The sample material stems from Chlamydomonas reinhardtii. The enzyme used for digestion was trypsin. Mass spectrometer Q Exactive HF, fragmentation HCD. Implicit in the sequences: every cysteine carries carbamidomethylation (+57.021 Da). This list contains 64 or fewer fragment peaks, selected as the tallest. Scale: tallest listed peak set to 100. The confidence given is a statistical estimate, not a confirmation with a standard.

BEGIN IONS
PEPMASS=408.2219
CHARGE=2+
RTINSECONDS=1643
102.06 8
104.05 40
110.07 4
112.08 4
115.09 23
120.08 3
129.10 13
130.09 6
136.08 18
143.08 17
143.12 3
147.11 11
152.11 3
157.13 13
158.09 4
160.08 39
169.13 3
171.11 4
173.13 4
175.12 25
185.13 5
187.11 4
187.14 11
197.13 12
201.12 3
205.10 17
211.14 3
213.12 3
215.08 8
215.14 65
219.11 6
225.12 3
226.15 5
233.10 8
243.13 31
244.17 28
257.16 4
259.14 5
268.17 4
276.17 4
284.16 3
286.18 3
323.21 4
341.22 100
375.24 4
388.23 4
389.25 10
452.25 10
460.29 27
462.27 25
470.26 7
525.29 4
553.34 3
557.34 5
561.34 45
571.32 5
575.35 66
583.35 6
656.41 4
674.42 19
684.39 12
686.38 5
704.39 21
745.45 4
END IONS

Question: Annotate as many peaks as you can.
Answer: 147.11 (y1), 244.17 (y2), 341.22 (y3), 470.26 (y4), 583.35 (y5), 684.39 (y6), 233.10 (b2), 129.10 (y1-H2O), 130.09 (y1-NH3), 226.15 (y2-H2O), 323.21 (y3-H2O), 452.25 (y4-H2O), 215.08 (b2-H2O), 205.10 (a2), 102.06 (E immonium), 104.05 (M immonium)

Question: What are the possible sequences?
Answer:
1) MTLEPPK (secure)
Probable co-eluting peptide: AALTALTR (2+), giving 143.08 (b2), 175.12 (y1), 276.17 (y2), 389.25 (y3), 460.29 (y4), 561.34 (y5), 674.42 (y6), 745.45 (y7)